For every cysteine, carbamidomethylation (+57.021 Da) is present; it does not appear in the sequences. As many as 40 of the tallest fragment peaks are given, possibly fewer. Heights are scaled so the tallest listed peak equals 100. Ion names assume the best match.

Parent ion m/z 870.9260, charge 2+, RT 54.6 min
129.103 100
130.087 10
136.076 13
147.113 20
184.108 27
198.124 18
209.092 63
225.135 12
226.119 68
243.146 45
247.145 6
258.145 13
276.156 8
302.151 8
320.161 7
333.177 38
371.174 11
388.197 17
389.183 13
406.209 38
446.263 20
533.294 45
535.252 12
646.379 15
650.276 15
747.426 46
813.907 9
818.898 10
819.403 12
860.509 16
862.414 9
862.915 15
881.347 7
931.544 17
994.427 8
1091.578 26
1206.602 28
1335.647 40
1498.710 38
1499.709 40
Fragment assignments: y(1)-H2O 129.103; y(1)-NH3 130.087; immonium Y 136.076; y(1) 147.113; b(2)-H2O 225.135; b(2)-NH3 226.119; b(2) 243.146; y(2)-H2O 258.145; y(2) 276.156; y(3) 333.177; b(3)-H2O 388.197; b(3)-NH3 389.183; b(3) 406.209; y(4) 446.263; y(5) 533.294; b(4) 535.252; y(6) 646.379; b(5) 650.276; y(7) 747.426; y(14) 2+ 813.907; y(8) 860.509; prec-NH3 2+ 862.414; prec-NH3 2+ 13C 862.915; b(7) 881.347; y(9) 931.544; b(8) 994.427; y(10) 1091.578; y(11) 1206.602; y(12) 1335.647; y(13) 1498.710; y(13) 13C 1499.709
Leading candidate: NKYEDCAITLSLGEK (near certain)
PTMs: only the fixed ones | Molecular formula: C74H121N19O27S | Theoretical neutral mass: 1739.8400 Da | Mass error: -1.5 ppm | Share of listed intensity explained: 83% | Bond coverage: 14 of 14 | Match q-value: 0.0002 | Precursor neutral mass: 1739.837 Da | Order not shown by the fragments: none

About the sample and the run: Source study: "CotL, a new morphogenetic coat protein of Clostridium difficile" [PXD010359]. In terms of species, the sample is from Clostridioides difficile 630. Recorded for this sample: strain: 630; material: spores; extract: total spore proteins, urea 8 M. Digestion: trypsin. Data were collected with HCD fragmentation on Q Exactive HF.